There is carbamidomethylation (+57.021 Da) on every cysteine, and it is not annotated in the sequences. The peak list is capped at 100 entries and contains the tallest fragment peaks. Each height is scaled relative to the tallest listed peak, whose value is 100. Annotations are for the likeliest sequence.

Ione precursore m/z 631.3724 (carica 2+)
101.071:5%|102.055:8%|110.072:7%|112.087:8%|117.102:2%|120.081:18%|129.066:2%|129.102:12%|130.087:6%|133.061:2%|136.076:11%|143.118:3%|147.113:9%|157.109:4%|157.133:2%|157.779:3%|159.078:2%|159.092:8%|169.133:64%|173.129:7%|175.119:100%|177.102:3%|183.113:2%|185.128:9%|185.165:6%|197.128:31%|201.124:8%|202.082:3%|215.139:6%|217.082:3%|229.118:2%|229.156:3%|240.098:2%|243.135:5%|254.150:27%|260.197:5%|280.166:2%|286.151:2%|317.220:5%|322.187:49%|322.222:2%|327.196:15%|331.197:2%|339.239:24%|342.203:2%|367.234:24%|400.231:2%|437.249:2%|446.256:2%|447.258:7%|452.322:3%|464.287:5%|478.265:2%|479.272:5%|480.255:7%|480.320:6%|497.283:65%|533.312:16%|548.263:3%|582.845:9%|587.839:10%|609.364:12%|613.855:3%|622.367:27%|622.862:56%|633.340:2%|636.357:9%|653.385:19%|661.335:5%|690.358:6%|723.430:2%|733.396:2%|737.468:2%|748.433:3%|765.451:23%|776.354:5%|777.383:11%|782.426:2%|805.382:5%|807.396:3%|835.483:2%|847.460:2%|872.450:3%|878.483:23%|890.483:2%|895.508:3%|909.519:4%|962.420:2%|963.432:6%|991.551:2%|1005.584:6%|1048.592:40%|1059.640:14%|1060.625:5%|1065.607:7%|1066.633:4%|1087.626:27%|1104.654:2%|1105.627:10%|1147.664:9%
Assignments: 175.12 is y1, 497.28 is y4, 169.13 is a2, 622.86 is precursor-17^2+, 1048.59 is y9-17, 197.13 is b2, 254.15 is b3, 622.37 is precursor-18^2+, 1087.63 is b10, 339.24 is a4, 367.23 is b4, 878.48 is y7-17, 653.39 is y5, 533.31 is y9^2+, 327.20 is y5^2+, 609.36 is b6, 636.36 is y5-17, 582.85 is y10^2+, 1147.66 is y10-17, 112.09 is R-17 immonium, 102.06 is E immonium, 1065.61 is y9, 480.26 is y4-17, 480.32 is b5, 215.14 is int. LE-28, 101.07 is Q immonium, 243.14 is int. LE, 479.27 is y4-18, 157.11 is y1-18, 748.43 is b7-17, 895.51 is y7, 452.32 is a5, 782.43 is y6, 400.23 is y3, 286.15 is y2-17
Peptide call: PVGLLERPPQR
Assignment confidence: 0.99
PTMs: none; Precursor mass error: -0.0 ppm; Protein: tRNA-dihydrouridine(47) synthase [NAD(P)(+)]-like (Dus3l, Q91XI1); Protein's organism: Mus musculus; Precursor neutral mass: 1260.730 Da; Termini: one end was not made by the enzyme; Stretches of unproven order: P9-Q10

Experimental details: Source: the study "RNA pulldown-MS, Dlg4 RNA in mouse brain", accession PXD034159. The biological material was derived from Mus musculus. Sample conditions: material: brain lysate; extract: RNA pulldown eluate (biotin elution). The peptides result from digestion with trypsin. Data were collected on Q Exactive HF.